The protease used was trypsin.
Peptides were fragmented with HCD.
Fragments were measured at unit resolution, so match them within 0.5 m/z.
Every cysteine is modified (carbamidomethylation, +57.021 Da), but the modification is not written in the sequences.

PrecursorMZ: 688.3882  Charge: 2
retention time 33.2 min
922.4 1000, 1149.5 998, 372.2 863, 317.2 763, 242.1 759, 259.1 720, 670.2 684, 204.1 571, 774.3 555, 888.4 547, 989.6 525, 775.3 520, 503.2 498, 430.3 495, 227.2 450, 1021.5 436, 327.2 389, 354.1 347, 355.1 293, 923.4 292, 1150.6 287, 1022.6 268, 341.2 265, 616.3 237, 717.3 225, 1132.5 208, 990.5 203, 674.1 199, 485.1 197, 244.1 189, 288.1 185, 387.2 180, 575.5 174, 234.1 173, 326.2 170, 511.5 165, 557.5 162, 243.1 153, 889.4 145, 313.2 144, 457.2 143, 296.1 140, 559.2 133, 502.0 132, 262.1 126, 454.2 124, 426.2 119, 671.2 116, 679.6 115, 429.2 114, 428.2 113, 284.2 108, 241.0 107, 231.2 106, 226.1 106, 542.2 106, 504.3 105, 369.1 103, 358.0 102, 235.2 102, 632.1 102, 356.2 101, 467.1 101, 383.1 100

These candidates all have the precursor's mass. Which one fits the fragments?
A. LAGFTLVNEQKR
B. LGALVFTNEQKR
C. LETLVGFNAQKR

It is B, LGALVFTNEQKR. Ion types: b and y; matched: 4 for A, 9 for B and 5 for C.

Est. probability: 98%
Identified fragments: 922.4 is y7+ | 242.1 is b3+ | 775.3 is y6+ | 1021.5 is y8+ | 327.2 is a4+ | 355.1 is b4+ | 923.4 is y7+ isotope | 1022.6 is y8+ isotope | 674.1 is y5+ | 511.5 is y8++ | 454.2 is b5+ | 426.2 is a5+ | 679.6 is p-H2O++ | 542.2 is y4-H2O+ | 356.2 is b4+ isotope